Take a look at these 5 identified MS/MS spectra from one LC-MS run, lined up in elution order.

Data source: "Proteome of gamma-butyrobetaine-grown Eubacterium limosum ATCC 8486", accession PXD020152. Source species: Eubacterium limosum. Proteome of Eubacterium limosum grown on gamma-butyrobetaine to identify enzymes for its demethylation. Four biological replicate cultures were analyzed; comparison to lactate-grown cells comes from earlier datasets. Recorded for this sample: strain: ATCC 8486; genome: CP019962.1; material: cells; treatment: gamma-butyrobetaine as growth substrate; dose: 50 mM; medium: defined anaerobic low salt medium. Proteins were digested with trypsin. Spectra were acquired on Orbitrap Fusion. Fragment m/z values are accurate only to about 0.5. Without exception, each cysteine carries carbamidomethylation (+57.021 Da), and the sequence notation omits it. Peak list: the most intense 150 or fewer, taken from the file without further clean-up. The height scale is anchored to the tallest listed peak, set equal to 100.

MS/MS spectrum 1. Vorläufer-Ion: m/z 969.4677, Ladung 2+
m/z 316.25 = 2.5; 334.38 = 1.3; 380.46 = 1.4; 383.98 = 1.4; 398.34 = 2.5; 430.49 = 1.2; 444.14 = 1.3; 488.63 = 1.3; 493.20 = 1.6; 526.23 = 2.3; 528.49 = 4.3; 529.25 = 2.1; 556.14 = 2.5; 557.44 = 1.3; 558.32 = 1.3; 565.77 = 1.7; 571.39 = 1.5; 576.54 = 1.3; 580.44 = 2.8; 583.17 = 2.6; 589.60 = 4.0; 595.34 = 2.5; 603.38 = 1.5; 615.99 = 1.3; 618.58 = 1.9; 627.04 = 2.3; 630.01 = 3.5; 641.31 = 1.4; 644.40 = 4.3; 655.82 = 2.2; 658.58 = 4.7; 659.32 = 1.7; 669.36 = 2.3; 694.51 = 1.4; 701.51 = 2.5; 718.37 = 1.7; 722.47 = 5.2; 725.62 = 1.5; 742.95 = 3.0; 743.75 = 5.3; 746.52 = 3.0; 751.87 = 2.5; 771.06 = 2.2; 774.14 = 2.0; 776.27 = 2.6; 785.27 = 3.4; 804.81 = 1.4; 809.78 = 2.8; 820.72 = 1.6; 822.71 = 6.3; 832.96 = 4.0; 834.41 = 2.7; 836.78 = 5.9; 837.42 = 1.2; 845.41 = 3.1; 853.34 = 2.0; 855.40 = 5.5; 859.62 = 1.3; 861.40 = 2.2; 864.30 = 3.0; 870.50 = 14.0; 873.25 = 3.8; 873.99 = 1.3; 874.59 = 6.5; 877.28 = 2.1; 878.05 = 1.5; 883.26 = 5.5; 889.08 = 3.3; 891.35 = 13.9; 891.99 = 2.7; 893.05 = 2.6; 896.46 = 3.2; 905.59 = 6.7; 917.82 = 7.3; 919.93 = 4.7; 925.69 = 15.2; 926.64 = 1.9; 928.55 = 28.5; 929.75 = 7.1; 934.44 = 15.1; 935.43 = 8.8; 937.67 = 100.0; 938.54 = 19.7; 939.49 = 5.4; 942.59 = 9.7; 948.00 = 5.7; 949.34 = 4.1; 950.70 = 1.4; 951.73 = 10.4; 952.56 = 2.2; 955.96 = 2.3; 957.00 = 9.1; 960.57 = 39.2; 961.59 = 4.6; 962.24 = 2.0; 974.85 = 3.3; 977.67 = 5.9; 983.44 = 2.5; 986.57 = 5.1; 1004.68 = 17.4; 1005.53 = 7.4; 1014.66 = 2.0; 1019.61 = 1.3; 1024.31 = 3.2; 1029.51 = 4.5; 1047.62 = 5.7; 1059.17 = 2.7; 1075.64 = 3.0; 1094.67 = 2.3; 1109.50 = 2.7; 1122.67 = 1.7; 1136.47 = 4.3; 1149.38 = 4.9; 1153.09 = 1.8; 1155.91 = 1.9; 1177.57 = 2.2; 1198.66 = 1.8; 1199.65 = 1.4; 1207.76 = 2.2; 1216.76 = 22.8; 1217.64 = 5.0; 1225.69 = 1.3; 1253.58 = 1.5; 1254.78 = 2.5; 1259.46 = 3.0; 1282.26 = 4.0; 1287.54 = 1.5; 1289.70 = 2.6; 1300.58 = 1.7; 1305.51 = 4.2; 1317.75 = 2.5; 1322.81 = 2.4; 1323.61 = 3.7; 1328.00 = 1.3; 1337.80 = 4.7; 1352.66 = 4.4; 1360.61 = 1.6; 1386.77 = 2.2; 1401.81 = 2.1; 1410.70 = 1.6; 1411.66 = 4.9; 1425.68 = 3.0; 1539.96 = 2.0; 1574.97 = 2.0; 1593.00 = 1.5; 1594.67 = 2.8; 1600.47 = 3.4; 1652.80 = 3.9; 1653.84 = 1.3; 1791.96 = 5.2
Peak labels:
722.47	y6
934.44	y8
1047.62	y9
1323.61	y11
1652.80	y14
528.49	b4
891.35	b7
1004.68	b8
1216.76	b10
1029.51	y9-H2O
874.59	b7-NH3
986.57	b8-H2O
960.57	precursor-H2O^2
935.43	y8 iso1
1005.53	b8 iso1
1217.64	b10 iso1
1653.84	y14 iso1
Matches:
* ERIESFELPDM(ox)TQAQK (confidence 90%)
Modified residues: oxidation on M11
Backbone bonds with an ion: 6 of 15
Species: Eubacterium limosum

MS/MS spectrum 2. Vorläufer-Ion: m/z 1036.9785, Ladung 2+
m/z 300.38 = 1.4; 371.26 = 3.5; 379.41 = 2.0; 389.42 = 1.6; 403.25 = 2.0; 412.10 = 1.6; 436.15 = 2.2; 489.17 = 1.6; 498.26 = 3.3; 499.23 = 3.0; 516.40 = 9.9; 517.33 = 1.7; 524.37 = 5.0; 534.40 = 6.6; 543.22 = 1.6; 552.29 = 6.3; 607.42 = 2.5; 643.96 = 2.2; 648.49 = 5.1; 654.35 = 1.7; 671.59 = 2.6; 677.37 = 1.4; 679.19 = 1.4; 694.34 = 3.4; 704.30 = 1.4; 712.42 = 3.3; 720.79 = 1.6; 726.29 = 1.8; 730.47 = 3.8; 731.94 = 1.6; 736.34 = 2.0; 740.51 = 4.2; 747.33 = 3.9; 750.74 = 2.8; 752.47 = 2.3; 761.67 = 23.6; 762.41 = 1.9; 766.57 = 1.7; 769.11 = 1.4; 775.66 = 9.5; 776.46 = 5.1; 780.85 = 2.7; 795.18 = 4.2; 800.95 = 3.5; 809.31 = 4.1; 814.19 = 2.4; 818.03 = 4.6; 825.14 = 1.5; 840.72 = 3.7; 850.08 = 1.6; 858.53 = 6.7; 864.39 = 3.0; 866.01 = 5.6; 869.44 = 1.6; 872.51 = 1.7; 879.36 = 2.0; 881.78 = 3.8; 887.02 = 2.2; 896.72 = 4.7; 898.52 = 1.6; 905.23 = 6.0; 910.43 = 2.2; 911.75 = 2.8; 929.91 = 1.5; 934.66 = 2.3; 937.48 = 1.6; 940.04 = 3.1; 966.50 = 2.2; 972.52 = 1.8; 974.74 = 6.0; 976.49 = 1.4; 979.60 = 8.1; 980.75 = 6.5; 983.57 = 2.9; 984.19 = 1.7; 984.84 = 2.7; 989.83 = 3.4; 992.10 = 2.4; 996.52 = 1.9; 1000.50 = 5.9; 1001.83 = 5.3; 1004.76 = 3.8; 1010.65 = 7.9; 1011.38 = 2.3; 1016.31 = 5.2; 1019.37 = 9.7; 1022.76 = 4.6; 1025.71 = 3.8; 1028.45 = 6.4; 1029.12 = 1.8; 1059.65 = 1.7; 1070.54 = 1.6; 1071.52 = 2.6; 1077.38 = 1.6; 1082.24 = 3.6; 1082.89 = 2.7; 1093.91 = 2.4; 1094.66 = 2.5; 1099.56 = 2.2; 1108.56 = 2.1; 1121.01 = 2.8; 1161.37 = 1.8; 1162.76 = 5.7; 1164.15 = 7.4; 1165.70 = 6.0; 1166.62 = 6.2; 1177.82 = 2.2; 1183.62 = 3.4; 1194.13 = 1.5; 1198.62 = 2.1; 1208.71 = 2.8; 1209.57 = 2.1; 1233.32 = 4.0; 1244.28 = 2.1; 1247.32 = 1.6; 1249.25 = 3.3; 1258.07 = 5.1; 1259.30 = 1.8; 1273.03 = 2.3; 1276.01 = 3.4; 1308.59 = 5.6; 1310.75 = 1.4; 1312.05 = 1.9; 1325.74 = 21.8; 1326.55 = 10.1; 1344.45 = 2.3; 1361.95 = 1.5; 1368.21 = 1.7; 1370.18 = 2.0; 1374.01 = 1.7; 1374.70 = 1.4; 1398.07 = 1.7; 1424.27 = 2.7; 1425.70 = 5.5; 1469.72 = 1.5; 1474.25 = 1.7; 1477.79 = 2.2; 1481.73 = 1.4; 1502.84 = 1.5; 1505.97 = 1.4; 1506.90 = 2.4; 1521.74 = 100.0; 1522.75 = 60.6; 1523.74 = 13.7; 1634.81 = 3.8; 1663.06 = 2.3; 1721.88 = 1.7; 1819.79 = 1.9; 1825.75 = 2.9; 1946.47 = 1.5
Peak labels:
648.49	y6
979.60	y9
1165.70	y10
1325.74	y11
1521.74	y13
761.67	y13^2
1634.81	y14
818.03	y14^2
552.29	b5
1094.66	b9
1425.70	b12
534.40	b5-H2O
730.47	b7-H2O
524.37	a5
1326.55	y11 iso1
1522.75	y13 iso1
Matches:
* YTSSLPVCWDTDTADITK (confidence 99%)
Modified residues: only the fixed ones
Backbone bonds with an ion: 6 of 17

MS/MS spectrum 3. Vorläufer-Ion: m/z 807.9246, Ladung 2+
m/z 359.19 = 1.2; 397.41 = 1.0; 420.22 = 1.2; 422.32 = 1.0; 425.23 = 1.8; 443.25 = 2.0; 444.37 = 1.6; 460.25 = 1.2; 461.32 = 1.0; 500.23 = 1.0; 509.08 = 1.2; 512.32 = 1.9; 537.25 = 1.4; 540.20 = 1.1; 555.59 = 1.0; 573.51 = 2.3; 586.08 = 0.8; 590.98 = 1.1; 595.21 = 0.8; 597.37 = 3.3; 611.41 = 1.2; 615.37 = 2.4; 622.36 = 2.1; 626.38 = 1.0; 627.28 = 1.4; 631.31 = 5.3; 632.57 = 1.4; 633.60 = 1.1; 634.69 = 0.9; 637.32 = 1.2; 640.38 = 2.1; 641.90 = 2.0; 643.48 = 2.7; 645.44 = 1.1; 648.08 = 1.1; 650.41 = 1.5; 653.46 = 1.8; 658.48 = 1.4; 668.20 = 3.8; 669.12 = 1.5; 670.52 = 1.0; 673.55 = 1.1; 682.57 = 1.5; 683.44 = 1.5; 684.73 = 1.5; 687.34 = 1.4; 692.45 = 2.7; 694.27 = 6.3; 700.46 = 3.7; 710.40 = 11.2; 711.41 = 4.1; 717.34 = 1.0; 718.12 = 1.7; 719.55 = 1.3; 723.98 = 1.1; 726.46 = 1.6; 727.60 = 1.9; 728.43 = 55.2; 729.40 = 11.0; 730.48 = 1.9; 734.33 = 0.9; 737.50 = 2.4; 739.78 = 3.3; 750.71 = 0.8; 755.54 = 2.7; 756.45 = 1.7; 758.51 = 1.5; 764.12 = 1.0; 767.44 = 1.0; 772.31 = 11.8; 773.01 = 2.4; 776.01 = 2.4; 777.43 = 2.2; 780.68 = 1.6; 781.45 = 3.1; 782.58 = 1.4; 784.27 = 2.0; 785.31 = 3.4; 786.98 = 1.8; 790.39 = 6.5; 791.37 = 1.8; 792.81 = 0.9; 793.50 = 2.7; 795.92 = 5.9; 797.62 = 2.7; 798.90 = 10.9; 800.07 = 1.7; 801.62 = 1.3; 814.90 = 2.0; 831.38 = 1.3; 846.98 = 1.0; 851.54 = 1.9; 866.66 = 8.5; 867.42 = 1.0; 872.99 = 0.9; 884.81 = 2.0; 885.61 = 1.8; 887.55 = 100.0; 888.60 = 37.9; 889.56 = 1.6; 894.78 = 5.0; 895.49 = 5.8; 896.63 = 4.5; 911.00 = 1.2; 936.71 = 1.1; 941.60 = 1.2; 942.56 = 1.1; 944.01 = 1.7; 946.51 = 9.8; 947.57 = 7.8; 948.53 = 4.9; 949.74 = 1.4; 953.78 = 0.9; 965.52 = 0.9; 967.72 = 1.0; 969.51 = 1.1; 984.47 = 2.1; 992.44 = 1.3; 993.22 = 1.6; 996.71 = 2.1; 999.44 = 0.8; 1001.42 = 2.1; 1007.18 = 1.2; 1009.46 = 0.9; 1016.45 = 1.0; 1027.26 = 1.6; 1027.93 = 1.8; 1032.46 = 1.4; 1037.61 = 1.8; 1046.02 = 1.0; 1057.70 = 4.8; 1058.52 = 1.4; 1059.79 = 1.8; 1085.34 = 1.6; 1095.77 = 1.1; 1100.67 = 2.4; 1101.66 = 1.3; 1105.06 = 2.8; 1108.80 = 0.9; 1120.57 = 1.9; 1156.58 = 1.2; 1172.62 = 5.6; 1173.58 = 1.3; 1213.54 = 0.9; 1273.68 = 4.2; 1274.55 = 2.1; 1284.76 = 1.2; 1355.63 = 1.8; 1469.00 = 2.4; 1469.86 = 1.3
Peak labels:
573.51	y5
790.39	y7
887.55	y8
1057.70	y10
1172.62	y11
1273.68	y12
615.37	b6
728.43	b7
772.31	y7-H2O
597.37	b6-H2O
710.40	b7-H2O
700.46	a7
798.90	precursor-H2O^2
711.41	b7-H2O iso1
729.40	b7 iso1
791.37	y7 iso1
888.60	y8 iso1
1058.52	y10 iso1
1173.58	y11 iso1
1274.55	y12 iso1
Matches:
* DILTDGIPGCIEALK (confidence 99%)
Modified residues: only the fixed ones
Backbone bonds with an ion: 7 of 14

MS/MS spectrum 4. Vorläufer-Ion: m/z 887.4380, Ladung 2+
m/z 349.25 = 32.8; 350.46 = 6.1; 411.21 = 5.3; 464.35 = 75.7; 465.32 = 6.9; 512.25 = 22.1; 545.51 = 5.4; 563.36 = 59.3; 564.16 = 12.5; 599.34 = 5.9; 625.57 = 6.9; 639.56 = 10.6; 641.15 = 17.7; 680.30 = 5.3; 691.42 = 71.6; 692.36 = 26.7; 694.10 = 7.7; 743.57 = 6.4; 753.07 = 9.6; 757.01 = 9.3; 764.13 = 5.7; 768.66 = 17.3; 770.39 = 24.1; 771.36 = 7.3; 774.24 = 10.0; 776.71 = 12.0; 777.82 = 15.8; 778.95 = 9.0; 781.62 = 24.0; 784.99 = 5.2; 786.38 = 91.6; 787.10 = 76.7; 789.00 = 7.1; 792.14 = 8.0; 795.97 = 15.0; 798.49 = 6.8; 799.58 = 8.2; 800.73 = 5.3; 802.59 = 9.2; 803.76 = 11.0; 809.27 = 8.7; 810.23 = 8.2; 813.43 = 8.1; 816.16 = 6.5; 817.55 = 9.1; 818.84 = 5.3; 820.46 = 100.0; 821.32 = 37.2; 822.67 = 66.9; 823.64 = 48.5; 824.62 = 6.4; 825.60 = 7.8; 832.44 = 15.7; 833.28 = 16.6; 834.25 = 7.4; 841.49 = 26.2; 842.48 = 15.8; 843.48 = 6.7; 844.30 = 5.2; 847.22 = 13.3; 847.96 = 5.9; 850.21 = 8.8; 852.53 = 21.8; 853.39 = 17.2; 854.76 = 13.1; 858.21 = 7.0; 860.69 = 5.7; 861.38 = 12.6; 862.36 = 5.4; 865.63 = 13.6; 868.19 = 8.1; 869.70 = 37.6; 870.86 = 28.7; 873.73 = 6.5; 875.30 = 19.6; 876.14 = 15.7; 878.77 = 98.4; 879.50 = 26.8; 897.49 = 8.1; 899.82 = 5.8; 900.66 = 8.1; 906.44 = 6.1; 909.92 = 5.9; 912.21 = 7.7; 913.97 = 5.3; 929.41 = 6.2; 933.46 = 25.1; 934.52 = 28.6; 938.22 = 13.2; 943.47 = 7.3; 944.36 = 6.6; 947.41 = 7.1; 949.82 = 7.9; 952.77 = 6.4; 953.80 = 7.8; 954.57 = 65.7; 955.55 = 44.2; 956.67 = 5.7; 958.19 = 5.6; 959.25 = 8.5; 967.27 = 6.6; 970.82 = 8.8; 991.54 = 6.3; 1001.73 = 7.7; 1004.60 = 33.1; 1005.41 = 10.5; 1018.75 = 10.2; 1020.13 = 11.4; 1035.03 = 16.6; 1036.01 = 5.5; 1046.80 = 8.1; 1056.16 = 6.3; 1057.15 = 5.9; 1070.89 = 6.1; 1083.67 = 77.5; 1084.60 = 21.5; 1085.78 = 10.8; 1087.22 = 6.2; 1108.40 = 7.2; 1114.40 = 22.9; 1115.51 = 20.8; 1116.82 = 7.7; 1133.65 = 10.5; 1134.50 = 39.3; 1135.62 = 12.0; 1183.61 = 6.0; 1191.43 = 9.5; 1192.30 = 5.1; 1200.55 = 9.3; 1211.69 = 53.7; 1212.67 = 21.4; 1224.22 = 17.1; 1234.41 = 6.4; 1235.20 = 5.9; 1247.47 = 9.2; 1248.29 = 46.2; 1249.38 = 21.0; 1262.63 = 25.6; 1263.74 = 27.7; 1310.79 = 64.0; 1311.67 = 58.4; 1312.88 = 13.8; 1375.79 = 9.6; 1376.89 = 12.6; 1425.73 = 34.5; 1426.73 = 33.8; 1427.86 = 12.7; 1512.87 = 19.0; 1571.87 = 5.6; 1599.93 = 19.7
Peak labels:
349.25	y3
464.35	y4
563.36	y5
691.42	y6
820.46	y7
933.46	y8
1004.60	y9
1133.65	y10
1262.63	y11
1375.79	y12
786.38	y14^2
512.25	b5
770.39	b7
841.49	b8
954.57	b9
1083.67	b10
1211.69	b11
1310.79	b12
1425.73	b13
1512.87	b14
1599.93	b15
878.77	precursor-H2O^2
465.32	y4 iso1
692.36	y6 iso1
771.36	b7 iso1
821.32	y7 iso1
842.48	b8 iso1
955.55	b9 iso1
1005.41	y9 iso1
1084.60	b10 iso1
1212.67	b11 iso1
1311.67	b12 iso1
1426.73	b13 iso1
Matches:
* MAPVLEEALEQVDSSR (confidence 99%)
Modified residues: none
Backbone bonds with an ion: 13 of 15

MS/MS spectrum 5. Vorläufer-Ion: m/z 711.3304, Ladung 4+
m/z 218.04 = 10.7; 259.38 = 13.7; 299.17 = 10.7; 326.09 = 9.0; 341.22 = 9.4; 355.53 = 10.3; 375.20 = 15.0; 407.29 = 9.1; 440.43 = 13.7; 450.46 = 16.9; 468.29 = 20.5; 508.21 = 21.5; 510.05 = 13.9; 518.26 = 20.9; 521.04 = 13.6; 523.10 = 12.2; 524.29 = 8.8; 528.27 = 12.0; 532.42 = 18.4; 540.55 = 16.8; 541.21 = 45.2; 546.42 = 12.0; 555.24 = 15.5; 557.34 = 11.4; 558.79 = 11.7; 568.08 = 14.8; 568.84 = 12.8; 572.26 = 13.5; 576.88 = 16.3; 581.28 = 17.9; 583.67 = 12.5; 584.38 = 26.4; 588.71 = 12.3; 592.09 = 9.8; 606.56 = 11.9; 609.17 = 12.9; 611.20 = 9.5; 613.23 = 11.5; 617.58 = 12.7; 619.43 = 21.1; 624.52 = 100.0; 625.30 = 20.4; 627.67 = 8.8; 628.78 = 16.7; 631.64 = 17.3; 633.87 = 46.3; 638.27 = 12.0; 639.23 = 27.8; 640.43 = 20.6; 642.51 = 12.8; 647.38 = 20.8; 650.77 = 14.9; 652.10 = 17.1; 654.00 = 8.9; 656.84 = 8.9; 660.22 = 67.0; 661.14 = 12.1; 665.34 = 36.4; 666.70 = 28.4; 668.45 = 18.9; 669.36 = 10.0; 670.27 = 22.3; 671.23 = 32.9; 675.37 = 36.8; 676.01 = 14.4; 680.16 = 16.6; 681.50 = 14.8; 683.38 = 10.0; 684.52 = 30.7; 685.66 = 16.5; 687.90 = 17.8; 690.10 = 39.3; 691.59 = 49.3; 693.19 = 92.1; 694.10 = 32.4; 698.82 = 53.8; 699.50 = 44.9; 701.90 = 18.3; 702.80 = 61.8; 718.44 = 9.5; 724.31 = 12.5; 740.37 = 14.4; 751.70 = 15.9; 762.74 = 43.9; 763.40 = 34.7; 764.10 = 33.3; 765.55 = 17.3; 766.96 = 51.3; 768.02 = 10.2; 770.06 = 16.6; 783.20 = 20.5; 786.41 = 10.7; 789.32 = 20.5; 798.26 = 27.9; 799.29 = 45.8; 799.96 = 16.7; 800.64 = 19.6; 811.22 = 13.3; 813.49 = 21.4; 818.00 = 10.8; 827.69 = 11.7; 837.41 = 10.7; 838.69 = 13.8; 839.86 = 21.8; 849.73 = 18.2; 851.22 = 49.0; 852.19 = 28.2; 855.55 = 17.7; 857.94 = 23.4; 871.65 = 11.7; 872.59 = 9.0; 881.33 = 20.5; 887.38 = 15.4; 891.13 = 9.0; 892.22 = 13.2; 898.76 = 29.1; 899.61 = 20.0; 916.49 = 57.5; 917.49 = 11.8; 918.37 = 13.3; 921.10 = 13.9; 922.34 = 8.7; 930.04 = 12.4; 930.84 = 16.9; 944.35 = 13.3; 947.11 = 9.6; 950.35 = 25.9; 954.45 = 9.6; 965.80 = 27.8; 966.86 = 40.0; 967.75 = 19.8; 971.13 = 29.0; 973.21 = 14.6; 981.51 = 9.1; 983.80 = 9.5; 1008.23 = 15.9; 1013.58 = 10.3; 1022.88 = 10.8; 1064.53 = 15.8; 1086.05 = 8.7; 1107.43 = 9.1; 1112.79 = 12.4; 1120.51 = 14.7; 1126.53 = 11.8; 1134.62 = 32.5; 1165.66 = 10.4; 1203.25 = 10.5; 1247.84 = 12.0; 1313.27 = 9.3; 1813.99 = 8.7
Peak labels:
555.24	y4
670.27	y5
799.29	y6
1165.66	y10
633.87	y11^2
762.74	y13^2
947.11	y17^2
837.41	b8
950.35	b9
1134.62	b11
624.52	b12^2
660.22	b13^2
916.49	b18^2
973.21	b19^2
1022.88	b20^2
518.26	b5-H2O
Matches:
* ESGDFDADLIALAEETPGIVEDYMNK (confidence 90%)
Modified residues: none
Backbone bonds with an ion: 12 of 25
Species: Eubacterium limosum